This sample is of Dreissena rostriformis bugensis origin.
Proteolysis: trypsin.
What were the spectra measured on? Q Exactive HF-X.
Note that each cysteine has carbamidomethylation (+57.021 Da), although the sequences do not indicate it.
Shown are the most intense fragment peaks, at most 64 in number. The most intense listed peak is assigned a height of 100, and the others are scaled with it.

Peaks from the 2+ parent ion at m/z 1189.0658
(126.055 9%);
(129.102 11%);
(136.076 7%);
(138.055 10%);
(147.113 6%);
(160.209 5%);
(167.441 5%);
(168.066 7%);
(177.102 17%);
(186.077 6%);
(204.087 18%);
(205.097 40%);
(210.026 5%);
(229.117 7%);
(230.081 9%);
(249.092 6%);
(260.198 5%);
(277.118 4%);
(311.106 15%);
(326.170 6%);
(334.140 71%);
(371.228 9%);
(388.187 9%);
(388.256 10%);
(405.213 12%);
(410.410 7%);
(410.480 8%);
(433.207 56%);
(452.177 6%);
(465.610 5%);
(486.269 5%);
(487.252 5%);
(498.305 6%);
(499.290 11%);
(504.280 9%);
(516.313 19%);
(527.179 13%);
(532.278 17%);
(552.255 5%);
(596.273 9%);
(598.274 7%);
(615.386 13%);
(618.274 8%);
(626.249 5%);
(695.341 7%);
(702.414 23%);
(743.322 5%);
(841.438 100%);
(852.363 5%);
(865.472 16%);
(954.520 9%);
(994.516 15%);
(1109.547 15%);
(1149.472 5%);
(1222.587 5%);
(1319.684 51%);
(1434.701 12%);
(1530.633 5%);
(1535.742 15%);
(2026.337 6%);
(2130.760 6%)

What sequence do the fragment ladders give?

A neutral mass of 2376.117 Da follows from the precursor at m/z 1189.0658 with charge 2+.

Starting from water plus a proton (19.018), the y series reads from the C-terminus:
y1 147.113: +128.095 = K
y2 260.198: +113.085 = L/I
y3 388.256: +128.058 = Q
y4 516.313: +128.057 = Q
y5 615.386: +99.073 = V
y6 702.414: +87.028 = S
y7 865.472: +163.058 = Y
y8 994.516: +129.044 = E
y9 1109.547: +115.031 = D
y11 1319.684: +210.137 = possibly L/I + P
y12 1434.701: +115.017 = D
y13 1535.742: +101.041 = T
Subtract the last y ion from the whole peptide (MH+): 841.38 = residues not identified by this step

Reading from the N-terminal end, the b series starts at a proton (1.007):
b2 205.097: +204.090 = possibly F + G
b3 334.140: +129.043 = E
b4 433.207: +99.067 = V
b5 532.278: +99.071 = V
b6 695.341: +163.063 = Y

From b 695.341, y 1535.742 and the neutral mass: 147.05 = M(+15.99)

Putting the steps together: {204.090}EVVYM[+15.9949]TD{210.137}DEYSVQQLK. This is not a full sequence. Mass does not tell L from I, so L stands for either.

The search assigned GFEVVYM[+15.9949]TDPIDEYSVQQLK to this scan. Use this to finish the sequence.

GF weighs 204.090, for the gap of 204.090.
PI weighs 210.137, for the gap of 210.137.
Whole peptide: calculated 2376.120 Da, measured 2376.117.

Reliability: 99%
Assignments:
147.113: y1
260.198: y2
388.256: y3
516.313: y4
615.386: y5
702.414: y6
865.472: y7
994.516: y8
1109.547: y9
1319.684: y11
1434.701: y12
1535.742: y13
205.097: b2
334.140: b3
433.207: b4
532.278: b5
695.341: b6
129.102: y1-H2O
371.228: y3-NH3
498.305: y4-H2O
499.290: y4-NH3
177.102: a2
405.213: a4
504.280: a5
229.117: internal EV
249.092: internal M[+15.9949]T
277.118: internal FE
311.106: internal YM[+15.9949]
326.170: internal DPI
527.179: internal YM[+15.9949]TD
618.274: internal PIDEY
136.076: imm. Y